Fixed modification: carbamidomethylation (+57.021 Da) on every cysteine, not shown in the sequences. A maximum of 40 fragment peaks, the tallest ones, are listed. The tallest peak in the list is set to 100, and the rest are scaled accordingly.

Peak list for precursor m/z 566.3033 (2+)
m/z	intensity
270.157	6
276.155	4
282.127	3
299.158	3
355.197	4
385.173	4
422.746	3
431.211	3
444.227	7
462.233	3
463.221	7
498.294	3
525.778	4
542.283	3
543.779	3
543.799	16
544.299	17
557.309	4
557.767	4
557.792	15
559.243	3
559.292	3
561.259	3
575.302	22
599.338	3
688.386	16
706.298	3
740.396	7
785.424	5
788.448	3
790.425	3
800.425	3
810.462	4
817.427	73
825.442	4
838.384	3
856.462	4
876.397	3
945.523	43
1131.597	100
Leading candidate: WKEIIDAEK (prob. 0.99)
Mass error: -4.5 ppm; Bonds covered: 6 of 8; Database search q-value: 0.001; Residues the ladder does not order: I5-D6, E8-K9
Fragment annotation:
y2	276.155
y5	575.302
y6	688.386
y7	817.427
y8	945.523
b3	444.227
b4	557.309
b6	785.424
b7	856.462
b4-H2O²⁺	270.157
precursor-NH3²⁺	557.792
precursor	1131.597

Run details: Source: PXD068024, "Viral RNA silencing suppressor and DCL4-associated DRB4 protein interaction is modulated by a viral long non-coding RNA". The origin of the sample is Nicotiana benthamiana. Agroinfiltrated leaves; biotin 200 µM for 6 h; RIPA lysis, desalting, streptavidin bead enrichment, on-bead trypsin digestion; nanoElute 2 with timsTOF Pro 2, DDA. Anti-Flag immunoprecipitation runs on Q Exactive Plus. Experimental condition: material: leaf; treatment: TurboID-EYFP-p14 (bait); extract: streptavidin enrichment of biotinylated proteins; dose: 200 µM biotin; time: 40 h post-infiltration plus 6 h biotin; method: timsTOF Pro 2, DDA. Cleaved with trypsin.